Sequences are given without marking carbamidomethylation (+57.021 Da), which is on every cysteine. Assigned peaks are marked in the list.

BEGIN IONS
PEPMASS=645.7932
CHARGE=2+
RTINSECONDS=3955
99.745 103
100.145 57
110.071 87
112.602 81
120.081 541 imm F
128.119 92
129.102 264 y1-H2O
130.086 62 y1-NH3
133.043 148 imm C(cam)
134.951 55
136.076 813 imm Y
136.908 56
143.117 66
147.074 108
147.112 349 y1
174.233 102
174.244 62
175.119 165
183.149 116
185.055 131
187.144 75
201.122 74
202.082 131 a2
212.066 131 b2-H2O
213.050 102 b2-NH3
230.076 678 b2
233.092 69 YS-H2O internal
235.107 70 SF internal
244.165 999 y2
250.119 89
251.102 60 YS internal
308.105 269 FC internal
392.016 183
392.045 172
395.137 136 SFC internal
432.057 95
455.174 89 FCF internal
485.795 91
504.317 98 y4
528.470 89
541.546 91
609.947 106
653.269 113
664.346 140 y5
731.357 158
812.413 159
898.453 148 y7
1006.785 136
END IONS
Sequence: DNYSFCFLPK
Confidence in the match: 99%
Modifications: only the fixed ones; Chemical formula: C60H83N13O17S; Mass error: -2.5 ppm; Bonds covered: 6 of 9; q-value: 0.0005; Protein: Nocturnin (A0A3Q0KJY7); Taxon: Schistosoma mansoni; Residues the ladder does not order: D1-N2, S4-F5, F7-L8

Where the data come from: Sample source (organism): Schistosoma mansoni. Proteolysis: trypsin. Acquired on Q Exactive HF.